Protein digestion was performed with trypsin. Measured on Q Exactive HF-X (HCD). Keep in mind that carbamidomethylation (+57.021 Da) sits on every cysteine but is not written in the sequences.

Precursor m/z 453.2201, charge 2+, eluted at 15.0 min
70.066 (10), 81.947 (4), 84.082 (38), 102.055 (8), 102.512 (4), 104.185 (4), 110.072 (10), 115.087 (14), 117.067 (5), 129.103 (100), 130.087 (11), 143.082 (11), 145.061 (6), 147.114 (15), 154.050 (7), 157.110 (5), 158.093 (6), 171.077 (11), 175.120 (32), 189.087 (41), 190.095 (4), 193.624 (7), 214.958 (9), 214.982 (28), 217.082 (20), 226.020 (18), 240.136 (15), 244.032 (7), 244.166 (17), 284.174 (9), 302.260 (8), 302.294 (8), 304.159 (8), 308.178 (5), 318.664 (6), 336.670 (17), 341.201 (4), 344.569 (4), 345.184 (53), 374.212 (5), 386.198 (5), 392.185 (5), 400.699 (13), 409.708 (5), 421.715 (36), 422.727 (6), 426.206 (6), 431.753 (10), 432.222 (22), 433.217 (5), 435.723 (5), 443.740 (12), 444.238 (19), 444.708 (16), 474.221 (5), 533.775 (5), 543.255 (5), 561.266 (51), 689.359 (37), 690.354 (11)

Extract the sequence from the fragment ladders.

Neutral precursor mass: 904.426 Da, from m/z 453.2201 at charge 2+.

y fragments, read from the C-terminus, starting with one water and one proton (19.018):
y1 175.120: +156.102 = R
y2 304.159: +129.039 = E
y3 432.222: +128.063 = Q
y4 561.266: +129.044 = E
y5 689.359: +128.093 = K
MH+ - last y ion: 216.07 = possibly D + T, or E + S

b ladder from the N-terminus, baseline proton = 1.007:
b2 217.082: +216.075 = possibly D + T, or E + S
b4 474.221: +257.139 = possibly E + K, or R + T
Subtracting water and the last b ion from MH+: 413.20 = a stretch that the mass alone does not identify

These steps get as far as {216.075}KEQER, leaving the gaps open.

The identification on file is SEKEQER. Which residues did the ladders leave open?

SE weighs 216.075, for the gap of 216.075.
Peptide mass: 904.425 Da (calculated).

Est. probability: 0.99
Annotation:
561.266 y4
189.087 a2
84.082 imm K-NH3
689.359 y5
175.120 y1
432.222 y3
217.082 b2
336.670 y5-NH3 2+
444.708 precursor-NH3 2+
400.699 y6-H2O 2+
102.055 imm E
304.159 y2
158.093 y1-NH3
409.708 y6 2+
474.221 b4
157.110 y1-H2O
543.255 y4-H2O